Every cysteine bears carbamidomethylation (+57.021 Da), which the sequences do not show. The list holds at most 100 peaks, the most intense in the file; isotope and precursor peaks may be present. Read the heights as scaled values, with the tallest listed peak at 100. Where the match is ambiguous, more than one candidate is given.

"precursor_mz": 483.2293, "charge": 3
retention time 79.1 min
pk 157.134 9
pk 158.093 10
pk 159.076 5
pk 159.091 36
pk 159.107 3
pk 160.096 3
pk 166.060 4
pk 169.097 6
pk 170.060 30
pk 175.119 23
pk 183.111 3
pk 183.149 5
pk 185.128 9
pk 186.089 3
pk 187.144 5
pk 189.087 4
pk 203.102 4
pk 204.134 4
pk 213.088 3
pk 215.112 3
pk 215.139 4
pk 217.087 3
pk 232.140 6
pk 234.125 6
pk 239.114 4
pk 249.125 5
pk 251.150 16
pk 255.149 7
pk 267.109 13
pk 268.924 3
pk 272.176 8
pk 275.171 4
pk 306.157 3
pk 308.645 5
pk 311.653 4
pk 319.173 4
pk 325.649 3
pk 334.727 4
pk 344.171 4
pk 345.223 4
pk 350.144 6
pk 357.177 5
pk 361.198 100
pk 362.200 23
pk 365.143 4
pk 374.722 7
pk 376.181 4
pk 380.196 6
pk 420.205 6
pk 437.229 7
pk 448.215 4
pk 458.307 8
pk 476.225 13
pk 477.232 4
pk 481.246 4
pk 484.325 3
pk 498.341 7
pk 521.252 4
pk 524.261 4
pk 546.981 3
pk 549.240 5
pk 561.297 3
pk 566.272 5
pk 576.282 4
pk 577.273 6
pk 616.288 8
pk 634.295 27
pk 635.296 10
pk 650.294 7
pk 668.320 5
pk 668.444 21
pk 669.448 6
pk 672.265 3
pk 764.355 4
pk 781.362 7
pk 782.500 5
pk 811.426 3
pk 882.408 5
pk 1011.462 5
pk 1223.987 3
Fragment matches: 175.119 = y1, 361.198 = y2, 476.225 = y3, 577.273 = y4, 634.295 = y5, 781.362 = y6, 882.408 = y7, 1011.462 = y8, 437.229 = b3, 566.272 = b4, 158.093 = y1-NH3, 344.171 = y2-NH3, 616.288 = y5-H2O, 308.645 = y5-H2O^2+, 272.176 = a2, 159.076 = int GT, 239.114 = int HE-CO, 249.125 = int TF, 251.150 = int LH, 267.109 = int HE, 159.091 = immonium W, 160.096 = immonium W isotope, 362.200 = y2 isotope, 477.232 = y3 isotope, 635.296 = y5 isotope
ID: WLHETFGTN[Deamidated]WR
Confidence in the match: 99%
Mass error: -1.4 ppm | Explained intensity: 55% | Cleavages seen: 8 of 10 | Protein match: Aminotransferase (DegT/DnrJ/EryC1/StrS-family) (Rmet_2724, Q1LJS9) | Location: 231-241 | Species: Cupriavidus metallidurans | Measured neutral mass: 1446.666 Da | Order taken from the database: W1-H3

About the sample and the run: The sample comes from Cupriavidus metallidurans CH34. The sample: medium: Tris-buffered mineral salt medium with sodium gluconate. Proteins were subjected to digestion with trypsin. Instrument used: Orbitrap Exploris 480. Fragmentation used: HCD.